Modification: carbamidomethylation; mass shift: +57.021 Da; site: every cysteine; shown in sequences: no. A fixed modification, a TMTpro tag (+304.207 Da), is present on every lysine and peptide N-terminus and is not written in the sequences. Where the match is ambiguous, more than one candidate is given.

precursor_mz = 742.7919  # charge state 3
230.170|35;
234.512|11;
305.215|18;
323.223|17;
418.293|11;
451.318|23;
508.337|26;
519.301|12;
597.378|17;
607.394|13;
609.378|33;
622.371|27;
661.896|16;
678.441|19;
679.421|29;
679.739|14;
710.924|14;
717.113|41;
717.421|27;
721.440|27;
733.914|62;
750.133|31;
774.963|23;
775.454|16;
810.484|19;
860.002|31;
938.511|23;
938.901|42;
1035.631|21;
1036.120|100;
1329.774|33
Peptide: VEVKEELLAVGK
How sure: 0.99
Modifications: only the fixed ones | Formula: C83[13C]21H179N17[15N]6O28 | Mass error: -12.5 ppm | Cleavages seen: 6 of 11 | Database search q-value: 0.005 | Protein's organism: Homo sapiens | Precursor neutral mass: 2225.354 Da
Peaks accounted for: 451.32 y1, 508.34 y2, 607.39 y3, 678.44 y4, 597.38 b5^2+, 661.90 b6^2+, 774.96 b8^2+, 810.48 b9^2+

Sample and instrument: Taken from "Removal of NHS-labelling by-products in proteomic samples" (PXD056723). Organisms in this study: Homo sapiens and Bos taurus. Conditions of this sample: strain: Expi293; material: cell line tryptic peptides; treatment: Tris quench. Proteins were proteolysed with trypsin. MS instrument: Orbitrap Ascend | fragmentation: HCD.